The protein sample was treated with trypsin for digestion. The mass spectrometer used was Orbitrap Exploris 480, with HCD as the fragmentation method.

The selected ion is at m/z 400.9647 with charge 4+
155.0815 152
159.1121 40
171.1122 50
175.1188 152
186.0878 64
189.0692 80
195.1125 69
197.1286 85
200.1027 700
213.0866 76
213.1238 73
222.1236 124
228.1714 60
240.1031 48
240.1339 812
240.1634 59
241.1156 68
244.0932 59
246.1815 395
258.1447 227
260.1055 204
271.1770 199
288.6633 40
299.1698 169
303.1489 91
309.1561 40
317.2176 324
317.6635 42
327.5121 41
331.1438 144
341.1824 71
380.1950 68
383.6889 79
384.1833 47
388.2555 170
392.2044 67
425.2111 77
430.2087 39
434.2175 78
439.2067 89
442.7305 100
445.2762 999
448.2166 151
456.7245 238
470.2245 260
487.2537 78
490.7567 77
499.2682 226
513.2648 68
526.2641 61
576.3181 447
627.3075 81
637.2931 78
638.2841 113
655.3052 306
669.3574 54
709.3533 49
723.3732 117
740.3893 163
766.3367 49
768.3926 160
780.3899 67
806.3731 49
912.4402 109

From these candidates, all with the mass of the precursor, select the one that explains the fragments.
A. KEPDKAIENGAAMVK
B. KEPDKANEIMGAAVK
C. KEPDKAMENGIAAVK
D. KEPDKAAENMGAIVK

The answer is KEPDKANEIMGAAVK, option B. Number of matched b and y ions: 7 for A, 14 for B, 7 for C and 5 for D.

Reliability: almost certain
Fragment annotation:
246.1815: y2
317.2176: y3
159.1121: y3 2+
388.2555: y4
445.2762: y5
576.3181: y6
288.6633: y6 2+
258.1447: b2
470.2245: b4
669.3574: b6
392.2044: b7 2+
912.4402: b8
456.7245: b8 2+
513.2648: b9 2+
228.1714: y2-H2O
240.1339: b2-H2O
241.1156: b2-NH3
383.6889: b7-NH3 2+
448.2166: b8-NH3 2+
171.1122: int(AV)
186.0878: int(AN)
189.0692: int(MG)
200.1027: int(GAA)
213.0866: int(PD)
244.0932: int(NE)
260.1055: int(MGA)
299.1698: int(GAAV)
331.1438: int(MGAA)
341.1824: int(PDK)
526.2641: int(PDKAN)
655.3052: int(PDKANE)